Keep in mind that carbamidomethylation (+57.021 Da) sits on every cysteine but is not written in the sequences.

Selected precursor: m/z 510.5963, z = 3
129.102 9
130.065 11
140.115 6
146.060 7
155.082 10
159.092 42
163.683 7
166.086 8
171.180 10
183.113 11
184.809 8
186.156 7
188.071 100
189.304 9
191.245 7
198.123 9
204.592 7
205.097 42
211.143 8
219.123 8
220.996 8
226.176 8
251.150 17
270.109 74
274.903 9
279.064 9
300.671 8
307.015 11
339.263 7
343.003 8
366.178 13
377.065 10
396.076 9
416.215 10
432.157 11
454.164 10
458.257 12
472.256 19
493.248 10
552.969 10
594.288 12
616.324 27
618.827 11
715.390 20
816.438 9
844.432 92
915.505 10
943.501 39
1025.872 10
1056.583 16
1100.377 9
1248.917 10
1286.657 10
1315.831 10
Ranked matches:
1) LHLDHVEVLPGDW, 98%
Modifications: none
Error: -0.2 ppm
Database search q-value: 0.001
Protein: E1 ubiquitin-activating enzyme (uba-1, Q27481)
Species: Caenorhabditis elegans
Order not shown by the fragments: L1-H2, L3-H5, P10-D12
Ion assignments:
129.102 9 ?
130.065 11 ?
140.115 6 ?
146.060 7 ?
155.082 10 ?
159.092 42 W immonium
163.683 7 ?
166.086 8 ?
171.180 10 ?
183.113 11 ?
184.809 8 ?
186.156 7 ?
188.071 100 ?
189.304 9 ?
191.245 7 ?
198.123 9 ?
204.592 7 ?
205.097 42 y1+
211.143 8 ?
219.123 8 ?
220.996 8 ?
226.176 8 ?
251.150 17 b2+
270.109 74 internal PGD
274.903 9 ?
279.064 9 ?
300.671 8 ?
307.015 11 ?
339.263 7 ?
343.003 8 ?
366.178 13 internal HLD
377.065 10 ?
396.076 9 ?
416.215 10 ?
432.157 11 ?
454.164 10 ?
458.257 12 ?
472.256 19 b8++
493.248 10 ?
552.969 10 ?
594.288 12 ?
616.324 27 b5+
618.827 11 ?
715.390 20 b6+
816.438 9 a7+
844.432 92 b7+
915.505 10 a8+
943.501 39 b8+
1025.872 10 ?
1056.583 16 b9+
1100.377 9 ?
1248.917 10 ?
1286.657 10 ?
1315.831 10 ?

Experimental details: Sample: Caenorhabditis elegans. Experimental condition: strain: syp-4::ha(ie29); gfp::cosa-1(meIs8); genotype: HA-tagged SYP-4, GFP-tagged COSA-1; material: meiotic nuclei from germline; time: young adult (48 hours after L1); medium: peptone-enriched nematode growth medium with E. coli OP50; treatment: bait: anti-HA antibody (SYP-4::HA); extract: anti-HA immunoprecipitation, in-gel digestion. Protein digestion was performed with chymotrypsin.